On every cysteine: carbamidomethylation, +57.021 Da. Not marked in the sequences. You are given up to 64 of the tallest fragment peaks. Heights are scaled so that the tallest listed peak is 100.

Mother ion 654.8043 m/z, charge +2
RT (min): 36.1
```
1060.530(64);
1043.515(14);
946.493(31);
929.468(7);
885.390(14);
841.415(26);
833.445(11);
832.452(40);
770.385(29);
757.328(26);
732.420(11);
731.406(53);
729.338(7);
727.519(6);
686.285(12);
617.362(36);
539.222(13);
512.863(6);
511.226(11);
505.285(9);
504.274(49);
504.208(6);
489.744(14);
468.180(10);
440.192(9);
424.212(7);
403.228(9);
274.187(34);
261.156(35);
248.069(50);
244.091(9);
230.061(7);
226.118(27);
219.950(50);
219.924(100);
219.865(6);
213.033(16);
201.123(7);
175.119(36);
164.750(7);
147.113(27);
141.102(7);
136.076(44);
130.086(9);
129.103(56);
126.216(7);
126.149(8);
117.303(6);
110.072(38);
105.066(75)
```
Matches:
  DGASHAFAQYNK: firm, 99%
Calculated monoisotopic mass: 1307.5895 Da; Error: +3.5 ppm; Share of listed intensity explained: 33%; Bond coverage: 9 of 11; Protein: F-actin-capping protein subunit alpha (cpa, Q9W2N0); Organism: Drosophila melanogaster; Precursor neutral mass: 1307.594 Da; Order not fixed by the main ion series: D1-A3
Peak assignments:
| m/z | ion |
|---|---|
| 129.103 | y1-18 |
| 136.076 | imm(Y) |
| 110.072 | imm(H) |
| 261.156 | y2 |
| 770.385 | y6 |
| 147.113 | y1 |
| 841.415 | y7 |
| 757.328 | b8 |
| 885.390 | b9 |
| 489.744 | y8(2+) |
| 539.222 | b6 |
| 686.285 | b7 |
| 511.226 | a6 |
| 468.180 | b5 |
| 130.086 | y1-17 |
| 244.091 | b3 |
| 440.192 | a5 |
| 424.212 | y3 |
Further peaks fit a co-eluting peptide: SCNNTNLTEVR, 2+, precursor 654.30. Ions: y1 175.119, b2 248.069, y2 274.187, y3 403.228, y4 504.274, y5 617.362, y6 731.406, y7 832.452, y8 946.493

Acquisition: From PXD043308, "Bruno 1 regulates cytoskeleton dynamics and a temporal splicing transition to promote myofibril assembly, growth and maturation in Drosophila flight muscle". The sample is from Drosophila melanogaster. Recorded for this sample: material: flight muscle. Digestion: trypsin. Spectra from Q Exactive HF, fragmentation method HCD.